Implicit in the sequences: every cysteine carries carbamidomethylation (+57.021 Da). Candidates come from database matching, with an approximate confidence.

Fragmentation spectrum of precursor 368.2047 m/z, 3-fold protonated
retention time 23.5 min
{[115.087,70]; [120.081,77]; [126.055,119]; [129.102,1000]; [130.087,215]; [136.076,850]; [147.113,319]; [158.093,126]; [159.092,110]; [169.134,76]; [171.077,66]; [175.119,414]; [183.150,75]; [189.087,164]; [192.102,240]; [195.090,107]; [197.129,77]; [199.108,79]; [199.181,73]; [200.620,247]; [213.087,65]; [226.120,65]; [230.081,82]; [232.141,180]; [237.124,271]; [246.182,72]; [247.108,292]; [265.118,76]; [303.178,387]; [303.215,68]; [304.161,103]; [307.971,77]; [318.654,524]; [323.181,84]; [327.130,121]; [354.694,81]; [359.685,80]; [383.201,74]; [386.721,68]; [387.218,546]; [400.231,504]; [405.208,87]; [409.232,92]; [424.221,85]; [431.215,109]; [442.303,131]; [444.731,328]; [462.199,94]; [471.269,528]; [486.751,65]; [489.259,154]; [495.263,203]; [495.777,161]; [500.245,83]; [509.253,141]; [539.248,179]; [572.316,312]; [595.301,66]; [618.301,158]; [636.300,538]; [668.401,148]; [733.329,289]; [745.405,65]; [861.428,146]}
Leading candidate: IKKDEWAGR
Certainty: confident, 99%
Lower-ranked matches: none
Precursor mass error: -0.7 ppm; Explained intensity: 19%; Taxon: Bombyx mori; Precursor neutral mass: 1101.592 Da
Marked peaks:
y1 175.119
y2 232.141
y3 303.178
y4 489.259
y5 618.301
y6 733.329
y7 861.428
y7^2 431.215
y8^2 495.263
y1-17 158.093
y8-17^2 486.751
Imm-W 159.092

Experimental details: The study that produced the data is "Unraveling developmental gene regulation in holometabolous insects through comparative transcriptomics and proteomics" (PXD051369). Sample source (organism): Bombyx mori. Sample details: material: whole animal; time: pupa, day 3 post-pupation; stage: pupa. Peptides were generated by digestion with trypsin. The instrument was Orbitrap Exploris 480, and the fragmentation method was HCD.